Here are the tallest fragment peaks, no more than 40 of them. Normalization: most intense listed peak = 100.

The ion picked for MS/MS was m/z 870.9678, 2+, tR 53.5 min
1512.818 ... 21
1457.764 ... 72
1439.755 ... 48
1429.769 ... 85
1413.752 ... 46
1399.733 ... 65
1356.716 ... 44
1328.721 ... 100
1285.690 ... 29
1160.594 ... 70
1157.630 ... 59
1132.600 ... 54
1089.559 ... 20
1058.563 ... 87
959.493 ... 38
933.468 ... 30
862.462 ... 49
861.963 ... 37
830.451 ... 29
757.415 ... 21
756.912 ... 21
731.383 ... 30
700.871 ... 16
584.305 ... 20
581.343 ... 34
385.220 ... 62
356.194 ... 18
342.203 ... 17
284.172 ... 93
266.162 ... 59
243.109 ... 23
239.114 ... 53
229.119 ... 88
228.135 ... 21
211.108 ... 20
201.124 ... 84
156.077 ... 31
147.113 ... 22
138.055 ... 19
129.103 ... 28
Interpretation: EVINQVVEVGAPVTHK and a sodium ion in place of a proton (+21.982 Da), position not fixed by the fragments
Assignment confidence: strong, 90%
Precursor neutral mass: 1739.921 Da
Explained peaks: 129.103 -> y1-H2O | 147.113 -> y1 | 201.124 -> a2 | 211.108 -> b2-H2O | 228.135 -> int. IN | 229.119 -> b2 | 239.114 -> int. TH | 243.109 -> int. NQ | 266.162 -> y2-H2O | 284.172 -> y2 | 342.203 -> b3 | 356.194 -> int. INQ | 385.220 -> y3 | 581.343 -> y5 | 584.305 -> b5 | 756.912 -> y14++ | 757.415 -> y14++ iso1 | 861.963 -> prec-H2O++ | 862.462 -> prec-NH3++ | 933.468 -> b8 | 959.493 -> y9 | 1058.563 -> y10 | 1089.559 -> b10 | 1132.600 -> a11 | 1157.630 -> y11 | 1160.594 -> b11 | 1285.690 -> y12 | 1328.721 -> a13 | 1356.716 -> b13 | 1399.733 -> y13 | 1429.769 -> a14 | 1439.755 -> b14-H2O | 1457.764 -> b14 | 1512.818 -> y14

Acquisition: The protein sample was treated with trypsin for digestion. The measurements used Orbitrap Fusion Lumos as the mass spectrometer and HCD for fragmentation.